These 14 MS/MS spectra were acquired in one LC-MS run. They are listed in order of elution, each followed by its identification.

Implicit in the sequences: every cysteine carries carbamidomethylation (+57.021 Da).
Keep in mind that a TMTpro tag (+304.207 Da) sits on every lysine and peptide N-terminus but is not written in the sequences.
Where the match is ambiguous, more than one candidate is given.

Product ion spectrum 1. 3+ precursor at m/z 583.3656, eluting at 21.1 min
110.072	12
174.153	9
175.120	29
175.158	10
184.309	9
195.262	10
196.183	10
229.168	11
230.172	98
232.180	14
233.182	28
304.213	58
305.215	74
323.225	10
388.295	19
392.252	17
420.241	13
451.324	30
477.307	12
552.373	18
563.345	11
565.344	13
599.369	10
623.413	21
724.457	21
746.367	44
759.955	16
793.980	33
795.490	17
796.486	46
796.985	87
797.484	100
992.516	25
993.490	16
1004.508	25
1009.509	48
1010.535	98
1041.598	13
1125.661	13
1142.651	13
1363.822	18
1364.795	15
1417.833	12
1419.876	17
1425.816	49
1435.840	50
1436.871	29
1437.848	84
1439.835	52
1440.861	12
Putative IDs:
1) SKEATATK: 0.90
Error: +5.0 ppm; Share of listed intensity explained: 16%
Fragment assignments:
110.072	12	unknown
174.153	9	unknown
175.120	29	unknown
175.158	10	unknown
184.309	9	unknown
195.262	10	unknown
196.183	10	unknown
229.168	11	unknown
230.172	98	unknown
232.180	14	unknown
233.182	28	unknown
304.213	58	unknown
305.215	74	intact tag
323.225	10	unknown
388.295	19	unknown
392.252	17	b1
420.241	13	unknown
451.324	30	y1
477.307	12	b3^2+
552.373	18	y2
563.345	11	b5^2+
565.344	13	unknown
599.369	10	unknown
623.413	21	y3
724.457	21	y4
746.367	44	unknown
759.955	16	unknown
793.980	33	unknown
795.490	17	y5
796.486	46	unknown
796.985	87	unknown
797.484	100	unknown
992.516	25	unknown
993.490	16	unknown
1004.508	25	unknown
1009.509	48	unknown
1010.535	98	unknown
1041.598	13	unknown
1125.661	13	b5
1142.651	13	unknown
1363.822	18	unknown
1364.795	15	unknown
1417.833	12	unknown
1419.876	17	unknown
1425.816	49	unknown
1435.840	50	unknown
1436.871	29	unknown
1437.848	84	unknown
1439.835	52	unknown
1440.861	12	unknown

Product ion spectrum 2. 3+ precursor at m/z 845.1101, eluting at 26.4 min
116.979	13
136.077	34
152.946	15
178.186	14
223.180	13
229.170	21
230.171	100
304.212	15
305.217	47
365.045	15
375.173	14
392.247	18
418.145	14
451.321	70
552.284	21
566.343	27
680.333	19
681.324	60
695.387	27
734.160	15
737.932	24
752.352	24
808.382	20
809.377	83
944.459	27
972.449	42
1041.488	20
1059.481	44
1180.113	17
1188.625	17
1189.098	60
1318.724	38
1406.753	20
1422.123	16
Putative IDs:
1) SCEAGYSPSYKEDK: 0.99
Error: +3.8 ppm; Share of listed intensity explained: 51%
Fragment assignments:
116.979	13	unknown
136.077	34	immonium Y
152.946	15	unknown
178.186	14	unknown
223.180	13	unknown
229.170	21	unknown
230.171	100	unknown
304.212	15	unknown
305.217	47	intact tag
365.045	15	unknown
375.173	14	unknown
392.247	18	b1
418.145	14	unknown
451.321	70	y1
552.284	21	b2
566.343	27	y2
680.333	19	unknown
681.324	60	b3
695.387	27	y3
734.160	15	unknown
737.932	24	y7^2+
752.352	24	b4
808.382	20	unknown
809.377	83	b5
944.459	27	unknown
972.449	42	b6
1041.488	20	unknown
1059.481	44	b7
1180.113	17	unknown
1188.625	17	unknown
1189.098	60	unknown
1318.724	38	unknown
1406.753	20	unknown
1422.123	16	unknown

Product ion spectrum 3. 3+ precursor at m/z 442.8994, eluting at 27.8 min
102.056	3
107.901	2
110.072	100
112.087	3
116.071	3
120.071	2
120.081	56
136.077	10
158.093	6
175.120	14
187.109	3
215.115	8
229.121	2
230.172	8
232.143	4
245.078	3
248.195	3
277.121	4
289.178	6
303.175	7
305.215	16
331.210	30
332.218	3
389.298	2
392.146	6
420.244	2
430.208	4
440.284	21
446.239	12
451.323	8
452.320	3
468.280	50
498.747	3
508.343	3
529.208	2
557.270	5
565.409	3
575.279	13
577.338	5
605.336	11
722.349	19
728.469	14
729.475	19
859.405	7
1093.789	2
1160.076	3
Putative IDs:
1) YHFEDVGR: 0.99
Error: +5.6 ppm; Share of listed intensity explained: 82%
Fragment assignments:
102.056	3	immonium E
107.901	2	unknown
110.072	100	immonium H
112.087	3	immonium R-NH3
116.071	3	unknown
120.071	2	unknown
120.081	56	immonium F
136.077	10	immonium Y
158.093	6	y1-NH3
175.120	14	y1
187.109	3	unknown
215.115	8	y2-NH3
229.121	2	unknown
230.172	8	unknown
232.143	4	y2
245.078	3	ED internal
248.195	3	unknown
277.121	4	FE internal
289.178	6	unknown
303.175	7	b2^2+
305.215	16	intact tag
331.210	30	y3
332.218	3	unknown
389.298	2	unknown
392.146	6	FED internal
420.244	2	unknown
430.208	4	y7^2+
440.284	21	a1
446.239	12	y4
451.323	8	unknown
452.320	3	unknown
468.280	50	b1
498.747	3	b5^2+
508.343	3	unknown
529.208	2	HFED internal
557.270	5	y5-H2O
565.409	3	unknown
575.279	13	y5
577.338	5	a2
605.336	11	b2
722.349	19	y6
728.469	14	unknown
729.475	19	unknown
859.405	7	y7
1093.789	2	unknown
1160.076	3	unknown

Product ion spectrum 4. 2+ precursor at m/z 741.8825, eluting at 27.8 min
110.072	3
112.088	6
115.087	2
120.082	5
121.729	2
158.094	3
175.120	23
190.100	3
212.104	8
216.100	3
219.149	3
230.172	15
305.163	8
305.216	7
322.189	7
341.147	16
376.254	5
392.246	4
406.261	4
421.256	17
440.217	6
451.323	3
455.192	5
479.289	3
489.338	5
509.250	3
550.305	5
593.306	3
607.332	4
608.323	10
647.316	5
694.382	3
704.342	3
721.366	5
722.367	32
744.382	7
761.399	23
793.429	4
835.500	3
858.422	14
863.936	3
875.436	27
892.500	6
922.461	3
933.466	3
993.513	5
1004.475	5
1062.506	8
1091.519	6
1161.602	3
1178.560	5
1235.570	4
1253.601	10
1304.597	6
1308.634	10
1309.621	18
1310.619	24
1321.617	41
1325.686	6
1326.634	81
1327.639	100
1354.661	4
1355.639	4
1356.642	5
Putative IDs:
1) SSENPNEVFR: 0.99
Error: +4.7 ppm; Share of listed intensity explained: 39%
Fragment assignments:
110.072	3	unknown
112.088	6	immonium R-NH3
115.087	2	unknown
120.082	5	immonium F
121.729	2	unknown
158.094	3	y1-NH3
175.120	23	y1
190.100	3	unknown
212.104	8	unknown
216.100	3	unknown
219.149	3	unknown
230.172	15	unknown
305.163	8	y2-NH3
305.216	7	intact tag
322.189	7	y2
341.147	16	ENP internal
376.254	5	unknown
392.246	4	b1
406.261	4	unknown
421.256	17	y3
440.217	6	PNEV internal
451.323	3	unknown
455.192	5	ENPN internal
479.289	3	unknown
489.338	5	unknown
509.250	3	unknown
550.305	5	y4
593.306	3	unknown
607.332	4	unknown
608.323	10	b3
647.316	5	y5-NH3
694.382	3	unknown
704.342	3	b4-H2O
721.366	5	unknown
722.367	32	b4
744.382	7	y6-NH3
761.399	23	y6
793.429	4	unknown
835.500	3	unknown
858.422	14	y7-NH3
863.936	3	unknown
875.436	27	y7
892.500	6	unknown
922.461	3	unknown
933.466	3	b6
993.513	5	unknown
1004.475	5	y8
1062.506	8	b7
1091.519	6	y9
1161.602	3	unknown
1178.560	5	unknown
1235.570	4	unknown
1253.601	10	unknown
1304.597	6	unknown
1308.634	10	b9
1309.621	18	unknown
1310.619	24	unknown
1321.617	41	unknown
1325.686	6	unknown
1326.634	81	unknown
1327.639	100	unknown
1354.661	4	unknown
1355.639	4	unknown
1356.642	5	unknown

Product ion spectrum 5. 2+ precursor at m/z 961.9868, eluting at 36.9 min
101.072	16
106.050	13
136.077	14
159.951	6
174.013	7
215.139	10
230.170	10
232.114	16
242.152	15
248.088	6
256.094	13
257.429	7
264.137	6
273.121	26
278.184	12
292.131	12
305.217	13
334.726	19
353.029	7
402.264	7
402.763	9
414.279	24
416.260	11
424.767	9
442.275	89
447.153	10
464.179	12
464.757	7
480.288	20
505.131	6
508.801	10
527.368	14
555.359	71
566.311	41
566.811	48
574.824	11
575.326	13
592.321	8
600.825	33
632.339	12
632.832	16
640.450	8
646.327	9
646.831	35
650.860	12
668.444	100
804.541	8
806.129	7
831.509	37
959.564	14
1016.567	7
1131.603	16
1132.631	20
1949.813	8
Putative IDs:
1) HILYQGDCVELQGS: 0.99
Error: +3.2 ppm; Share of listed intensity explained: 60%
Fragment assignments:
101.072	16	immonium Q
106.050	13	y1
136.077	14	immonium Y
159.951	6	unknown
174.013	7	unknown
215.139	10	unknown
230.170	10	unknown
232.114	16	unknown
242.152	15	LQ internal
248.088	6	unknown
256.094	13	unknown
257.429	7	unknown
264.137	6	YQ-CO internal
273.121	26	y3-H2O
278.184	12	unknown
292.131	12	YQ internal
305.217	13	intact tag
334.726	19	unknown
353.029	7	unknown
402.264	7	unknown
402.763	9	unknown
414.279	24	a1
416.260	11	unknown
424.767	9	unknown
442.275	89	b1
447.153	10	unknown
464.179	12	YQGD internal
464.757	7	unknown
480.288	20	unknown
505.131	6	unknown
508.801	10	unknown
527.368	14	a2
555.359	71	b2
566.311	41	b7^2+
566.811	48	b7^2+ 13C
574.824	11	unknown
575.326	13	unknown
592.321	8	unknown
600.825	33	unknown
632.339	12	unknown
632.832	16	unknown
640.450	8	a3
646.327	9	b8^2+
646.831	35	unknown
650.860	12	unknown
668.444	100	b3
804.541	8	unknown
806.129	7	unknown
831.509	37	b4
959.564	14	b5
1016.567	7	unknown
1131.603	16	b7
1132.631	20	unknown
1949.813	8	unknown

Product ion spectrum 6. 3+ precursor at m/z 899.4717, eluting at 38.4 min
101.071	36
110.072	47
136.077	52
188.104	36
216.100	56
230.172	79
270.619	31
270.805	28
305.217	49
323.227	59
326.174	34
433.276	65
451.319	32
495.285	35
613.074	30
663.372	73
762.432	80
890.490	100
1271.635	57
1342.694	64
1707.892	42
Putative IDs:
1) QTEVQVAYMGSFEEGEKR: 0.90
Error: +5.9 ppm; Share of listed intensity explained: 48%
Fragment assignments:
101.071	36	immonium Q
110.072	47	unknown
136.077	52	immonium Y
188.104	36	unknown
216.100	56	unknown
230.172	79	unknown
270.619	31	unknown
270.805	28	unknown
305.217	49	intact tag
323.227	59	unknown
326.174	34	unknown
433.276	65	b1
451.319	32	unknown
495.285	35	unknown
613.074	30	unknown
663.372	73	b3
762.432	80	b4
890.490	100	b5
1271.635	57	unknown
1342.694	64	y9
1707.892	42	unknown

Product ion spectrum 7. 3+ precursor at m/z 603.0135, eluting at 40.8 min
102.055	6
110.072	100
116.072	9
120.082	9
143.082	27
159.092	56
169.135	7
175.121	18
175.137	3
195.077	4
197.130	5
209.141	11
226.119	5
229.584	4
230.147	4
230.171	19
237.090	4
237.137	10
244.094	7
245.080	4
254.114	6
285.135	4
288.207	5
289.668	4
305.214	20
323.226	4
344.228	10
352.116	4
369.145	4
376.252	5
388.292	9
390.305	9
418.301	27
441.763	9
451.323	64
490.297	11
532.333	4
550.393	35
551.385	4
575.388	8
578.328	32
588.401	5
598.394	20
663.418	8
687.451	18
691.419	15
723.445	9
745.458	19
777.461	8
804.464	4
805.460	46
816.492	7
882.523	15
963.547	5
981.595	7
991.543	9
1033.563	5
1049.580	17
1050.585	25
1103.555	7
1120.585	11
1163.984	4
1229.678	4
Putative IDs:
1) LCLNWEHVK: 0.99
Error: +4.4 ppm; Share of listed intensity explained: 60%
Fragment assignments:
102.055	6	immonium E
110.072	100	immonium H
116.072	9	unknown
120.082	9	unknown
143.082	27	unknown
159.092	56	immonium W
169.135	7	unknown
175.121	18	unknown
175.137	3	unknown
195.077	4	unknown
197.130	5	unknown
209.141	11	HV-CO internal
226.119	5	unknown
229.584	4	unknown
230.147	4	unknown
230.171	19	unknown
237.090	4	unknown
237.137	10	HV internal
244.094	7	unknown
245.080	4	unknown
254.114	6	unknown
285.135	4	unknown
288.207	5	unknown
289.668	4	unknown
305.214	20	intact tag
323.226	4	unknown
344.228	10	y3^2+
352.116	4	unknown
369.145	4	unknown
376.252	5	unknown
388.292	9	unknown
390.305	9	a1
418.301	27	b1
441.763	9	unknown
451.323	64	y1
490.297	11	unknown
532.333	4	unknown
550.393	35	y2
551.385	4	unknown
575.388	8	unknown
578.328	32	b2
588.401	5	unknown
598.394	20	unknown
663.418	8	a3
687.451	18	y3
691.419	15	b3
723.445	9	unknown
745.458	19	unknown
777.461	8	a4
804.464	4	unknown
805.460	46	b4
816.492	7	y4
882.523	15	unknown
963.547	5	a5
981.595	7	unknown
991.543	9	b5
1033.563	5	unknown
1049.580	17	unknown
1050.585	25	unknown
1103.555	7	b6-NH3
1120.585	11	b6
1163.984	4	unknown
1229.678	4	unknown

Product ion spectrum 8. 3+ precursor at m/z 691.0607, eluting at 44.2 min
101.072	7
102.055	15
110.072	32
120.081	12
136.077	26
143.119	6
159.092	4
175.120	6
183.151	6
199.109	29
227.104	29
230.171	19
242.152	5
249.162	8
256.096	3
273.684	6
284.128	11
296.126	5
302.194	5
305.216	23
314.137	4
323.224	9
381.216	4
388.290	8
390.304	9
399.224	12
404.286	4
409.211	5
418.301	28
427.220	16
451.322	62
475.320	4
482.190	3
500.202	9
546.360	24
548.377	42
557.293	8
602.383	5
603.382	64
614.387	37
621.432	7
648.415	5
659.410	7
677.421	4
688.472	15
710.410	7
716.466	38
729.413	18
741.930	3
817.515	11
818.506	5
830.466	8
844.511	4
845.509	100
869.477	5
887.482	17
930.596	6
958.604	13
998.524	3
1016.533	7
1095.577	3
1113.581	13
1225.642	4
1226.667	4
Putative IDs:
1) LQGIEIPEGTDYK: 0.99
Error: +5.2 ppm; Share of listed intensity explained: 68%
Fragment assignments:
101.072	7	immonium Q
102.055	15	immonium E
110.072	32	unknown
120.081	12	unknown
136.077	26	immonium Y
143.119	6	unknown
159.092	4	unknown
175.120	6	unknown
183.151	6	unknown
199.109	29	PE-CO internal
227.104	29	PE internal
230.171	19	unknown
242.152	5	unknown
249.162	8	unknown
256.096	3	unknown
273.684	6	unknown
284.128	11	PEG internal
296.126	5	unknown
302.194	5	unknown
305.216	23	intact tag
314.137	4	unknown
323.224	9	unknown
381.216	4	unknown
388.290	8	unknown
390.304	9	a1
399.224	12	unknown
404.286	4	unknown
409.211	5	unknown
418.301	28	b1
427.220	16	unknown
451.322	62	y1
475.320	4	unknown
482.190	3	unknown
500.202	9	PEGTD internal
546.360	24	b2
548.377	42	unknown
557.293	8	y7^2+
602.383	5	unknown
603.382	64	b3
614.387	37	y2
621.432	7	unknown
648.415	5	unknown
659.410	7	unknown
677.421	4	unknown
688.472	15	a4
710.410	7	unknown
716.466	38	b4
729.413	18	y3
741.930	3	unknown
817.515	11	a5
818.506	5	unknown
830.466	8	y4
844.511	4	unknown
845.509	100	b5
869.477	5	y5-H2O
887.482	17	y5
930.596	6	unknown
958.604	13	unknown
998.524	3	y6-H2O
1016.533	7	y6
1095.577	3	y7-H2O
1113.581	13	y7
1225.642	4	unknown
1226.667	4	y8

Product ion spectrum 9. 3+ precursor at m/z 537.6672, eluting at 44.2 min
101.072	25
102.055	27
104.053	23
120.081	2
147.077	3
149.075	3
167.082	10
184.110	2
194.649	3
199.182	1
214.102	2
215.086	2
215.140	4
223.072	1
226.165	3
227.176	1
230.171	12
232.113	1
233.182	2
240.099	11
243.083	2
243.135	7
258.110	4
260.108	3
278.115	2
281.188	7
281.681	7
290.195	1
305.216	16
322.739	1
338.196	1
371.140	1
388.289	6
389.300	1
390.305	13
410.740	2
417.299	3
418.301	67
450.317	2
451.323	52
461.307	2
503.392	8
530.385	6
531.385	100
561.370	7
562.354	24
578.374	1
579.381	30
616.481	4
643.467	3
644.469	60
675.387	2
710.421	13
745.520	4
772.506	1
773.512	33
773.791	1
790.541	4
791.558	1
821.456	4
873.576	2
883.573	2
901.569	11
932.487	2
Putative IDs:
1) LILEQMQK: 0.99
Error: +4.7 ppm; Share of listed intensity explained: 85%
Fragment assignments:
101.072	25	immonium Q
102.055	27	immonium E
104.053	23	immonium M
120.081	2	unknown
147.077	3	unknown
149.075	3	unknown
167.082	10	unknown
184.110	2	unknown
194.649	3	unknown
199.182	1	IL-CO internal
214.102	2	unknown
215.086	2	unknown
215.140	4	LE-CO internal
223.072	1	unknown
226.165	3	y1^2+
227.176	1	IL internal
230.171	12	unknown
232.113	1	QM-CO internal
233.182	2	unknown
240.099	11	EQ-H2O internal
243.083	2	unknown
243.135	7	LE internal
258.110	4	EQ internal
260.108	3	QM internal
278.115	2	unknown
281.188	7	unknown
281.681	7	y2-NH3^2+
290.195	1	y2^2+
305.216	16	intact tag
322.739	1	unknown
338.196	1	unknown
371.140	1	unknown
388.289	6	unknown
389.300	1	unknown
390.305	13	a1
410.740	2	unknown
417.299	3	unknown
418.301	67	b1
450.317	2	unknown
451.323	52	y1
461.307	2	unknown
503.392	8	a2
530.385	6	unknown
531.385	100	b2
561.370	7	y2-H2O
562.354	24	y2-NH3
578.374	1	unknown
579.381	30	y2
616.481	4	a3
643.467	3	unknown
644.469	60	b3
675.387	2	unknown
710.421	13	y3
745.520	4	a4
772.506	1	unknown
773.512	33	b4
773.791	1	unknown
790.541	4	unknown
791.558	1	unknown
821.456	4	y4-NH3
873.576	2	a5
883.573	2	unknown
901.569	11	b5
932.487	2	unknown

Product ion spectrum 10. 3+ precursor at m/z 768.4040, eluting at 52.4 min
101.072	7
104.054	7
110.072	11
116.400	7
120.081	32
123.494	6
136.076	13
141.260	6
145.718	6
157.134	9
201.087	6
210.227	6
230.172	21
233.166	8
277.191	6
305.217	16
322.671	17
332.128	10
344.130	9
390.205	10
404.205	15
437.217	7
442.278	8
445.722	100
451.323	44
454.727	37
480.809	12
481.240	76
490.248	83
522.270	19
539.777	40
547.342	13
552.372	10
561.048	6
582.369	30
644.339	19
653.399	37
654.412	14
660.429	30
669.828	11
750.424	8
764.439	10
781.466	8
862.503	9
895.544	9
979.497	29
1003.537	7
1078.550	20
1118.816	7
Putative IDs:
1) HSDYTAVMEALQAMK: 0.90
Error: -2.0 ppm; Share of listed intensity explained: 70%
Fragment assignments:
101.072	7	immonium Q
104.054	7	immonium M
110.072	11	immonium H
116.400	7	unknown
120.081	32	unknown
123.494	6	unknown
136.076	13	immonium Y
141.260	6	unknown
145.718	6	unknown
157.134	9	unknown
201.087	6	EA internal
210.227	6	unknown
230.172	21	unknown
233.166	8	unknown
277.191	6	unknown
305.217	16	intact tag
322.671	17	b3^2+
332.128	10	MEA internal
344.130	9	unknown
390.205	10	unknown
404.205	15	b4^2+
437.217	7	unknown
442.278	8	b1
445.722	100	b5-H2O^2+
451.323	44	y1
454.727	37	b5^2+
480.809	12	unknown
481.240	76	b6-H2O^2+
490.248	83	b6^2+
522.270	19	unknown
539.777	40	b7^2+
547.342	13	unknown
552.372	10	unknown
561.048	6	unknown
582.369	30	y2
644.339	19	b3
653.399	37	y3
654.412	14	unknown
660.429	30	unknown
669.828	11	b9^2+
750.424	8	unknown
764.439	10	y4-NH3
781.466	8	y4
862.503	9	unknown
895.544	9	unknown
979.497	29	b6
1003.537	7	unknown
1078.550	20	b7
1118.816	7	unknown

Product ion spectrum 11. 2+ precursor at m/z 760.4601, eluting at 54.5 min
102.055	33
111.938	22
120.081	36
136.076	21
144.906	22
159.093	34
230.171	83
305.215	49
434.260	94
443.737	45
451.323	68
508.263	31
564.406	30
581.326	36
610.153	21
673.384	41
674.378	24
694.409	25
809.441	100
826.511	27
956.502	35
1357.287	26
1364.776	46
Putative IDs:
1) EFIDFLK: 0.99
Error: +7.5 ppm; Share of listed intensity explained: 56%
Fragment assignments:
102.055	33	immonium E
111.938	22	unknown
120.081	36	immonium F
136.076	21	unknown
144.906	22	unknown
159.093	34	unknown
230.171	83	unknown
305.215	49	intact tag
434.260	94	b1
443.737	45	unknown
451.323	68	y1
508.263	31	unknown
564.406	30	y2
581.326	36	b2
610.153	21	unknown
673.384	41	unknown
674.378	24	unknown
694.409	25	b3
809.441	100	b4
826.511	27	y4
956.502	35	b5
1357.287	26	unknown
1364.776	46	unknown

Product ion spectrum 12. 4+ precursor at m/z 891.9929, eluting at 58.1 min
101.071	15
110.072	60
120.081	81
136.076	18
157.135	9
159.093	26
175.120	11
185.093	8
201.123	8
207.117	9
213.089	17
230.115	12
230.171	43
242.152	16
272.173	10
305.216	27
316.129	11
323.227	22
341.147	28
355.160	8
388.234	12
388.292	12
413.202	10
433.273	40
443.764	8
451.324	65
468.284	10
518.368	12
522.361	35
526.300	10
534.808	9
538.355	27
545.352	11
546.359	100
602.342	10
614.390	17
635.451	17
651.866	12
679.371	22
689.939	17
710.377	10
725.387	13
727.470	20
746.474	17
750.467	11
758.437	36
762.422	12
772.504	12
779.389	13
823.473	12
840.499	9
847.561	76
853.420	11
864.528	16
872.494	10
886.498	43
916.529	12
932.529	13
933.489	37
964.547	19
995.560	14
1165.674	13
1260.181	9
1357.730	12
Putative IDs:
1) QLPDQISFFSGNPSVEIVHGIMHLYK: 0.90
Error: +9.2 ppm; Share of listed intensity explained: 50%
Fragment assignments:
101.071	15	immonium Q
110.072	60	immonium H
120.081	81	immonium F
136.076	18	immonium Y
157.135	9	unknown
159.093	26	unknown
175.120	11	unknown
185.093	8	PS internal
201.123	8	IS internal
207.117	9	unknown
213.089	17	PD internal
230.115	12	unknown
230.171	43	unknown
242.152	16	QI internal
272.173	10	unknown
305.216	27	intact tag
316.129	11	unknown
323.227	22	unknown
341.147	28	PDQ internal
355.160	8	unknown
388.234	12	unknown
388.292	12	unknown
413.202	10	PSVE internal
433.273	40	b1
443.764	8	unknown
451.324	65	y1
468.284	10	unknown
518.368	12	a2
522.361	35	unknown
526.300	10	unknown
534.808	9	unknown
538.355	27	unknown
545.352	11	unknown
546.359	100	b2
602.342	10	unknown
614.390	17	y2
635.451	17	unknown
651.866	12	y8^2+
679.371	22	unknown
689.939	17	unknown
710.377	10	unknown
725.387	13	unknown
727.470	20	y3
746.474	17	unknown
750.467	11	unknown
758.437	36	b4
762.422	12	unknown
772.504	12	unknown
779.389	13	unknown
823.473	12	unknown
840.499	9	unknown
847.561	76	unknown
853.420	11	unknown
864.528	16	y4
872.494	10	unknown
886.498	43	b5
916.529	12	unknown
932.529	13	unknown
933.489	37	unknown
964.547	19	unknown
995.560	14	y5
1165.674	13	y7
1260.181	9	unknown
1357.730	12	unknown

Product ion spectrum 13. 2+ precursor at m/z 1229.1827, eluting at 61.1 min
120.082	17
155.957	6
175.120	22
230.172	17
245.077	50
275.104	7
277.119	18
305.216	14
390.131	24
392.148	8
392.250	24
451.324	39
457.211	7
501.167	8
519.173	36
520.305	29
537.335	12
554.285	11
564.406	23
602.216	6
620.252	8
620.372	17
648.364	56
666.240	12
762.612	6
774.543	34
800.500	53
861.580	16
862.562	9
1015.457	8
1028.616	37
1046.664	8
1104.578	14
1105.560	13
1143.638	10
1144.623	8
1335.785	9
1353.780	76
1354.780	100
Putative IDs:
1) SQQPMLDPIDLDAVSALLAR: 0.90
Error: +9.7 ppm; Share of listed intensity explained: 55%
Fragment assignments:
120.082	17	unknown
155.957	6	unknown
175.120	22	y1
230.172	17	unknown
245.077	50	unknown
275.104	7	unknown
277.119	18	unknown
305.216	14	intact tag
390.131	24	unknown
392.148	8	unknown
392.250	24	b1
451.324	39	unknown
457.211	7	PMLD internal
501.167	8	unknown
519.173	36	unknown
520.305	29	b2
537.335	12	unknown
554.285	11	PIDLD internal
564.406	23	unknown
602.216	6	unknown
620.252	8	unknown
620.372	17	a3
648.364	56	b3
666.240	12	unknown
762.612	6	unknown
774.543	34	unknown
800.500	53	y8
861.580	16	unknown
862.562	9	unknown
1015.457	8	unknown
1028.616	37	y10
1046.664	8	unknown
1104.578	14	b7
1105.560	13	unknown
1143.638	10	y11
1144.623	8	unknown
1335.785	9	y13-H2O
1353.780	76	y13
1354.780	100	y13 13C

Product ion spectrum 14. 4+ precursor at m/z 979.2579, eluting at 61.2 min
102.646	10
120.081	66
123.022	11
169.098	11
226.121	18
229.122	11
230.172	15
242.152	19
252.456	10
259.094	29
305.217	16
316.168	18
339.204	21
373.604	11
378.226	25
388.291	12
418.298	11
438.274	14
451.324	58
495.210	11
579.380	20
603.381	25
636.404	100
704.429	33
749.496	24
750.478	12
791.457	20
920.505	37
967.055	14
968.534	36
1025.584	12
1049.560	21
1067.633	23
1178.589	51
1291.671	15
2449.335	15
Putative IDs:
1) LGQTSEEELFSTNEESPAFVEFLEFLGQK: 0.90
Error: +5.6 ppm; Share of listed intensity explained: 66%
Fragment assignments:
102.646	10	unknown
120.081	66	immonium F
123.022	11	unknown
169.098	11	PA internal
226.121	18	unknown
229.122	11	unknown
230.172	15	unknown
242.152	19	unknown
252.456	10	unknown
259.094	29	EE internal
305.217	16	intact tag
316.168	18	PAF internal
339.204	21	unknown
373.604	11	unknown
378.226	25	unknown
388.291	12	unknown
418.298	11	b1
438.274	14	unknown
451.324	58	y1
495.210	11	unknown
579.380	20	y2
603.381	25	b3
636.404	100	y3
704.429	33	b4
749.496	24	y4
750.478	12	unknown
791.457	20	b5
920.505	37	b6
967.055	14	unknown
968.534	36	unknown
1025.584	12	y6
1049.560	21	b7
1067.633	23	unknown
1178.589	51	b8
1291.671	15	b9
2449.335	15	unknown

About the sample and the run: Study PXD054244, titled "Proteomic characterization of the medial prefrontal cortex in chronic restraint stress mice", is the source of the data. The origin of the sample is Mus musculus. Sample conditions: material: medial prefrontal cortex. Protease used: trypsin. Instrument of acquisition: Orbitrap Fusion Lumos.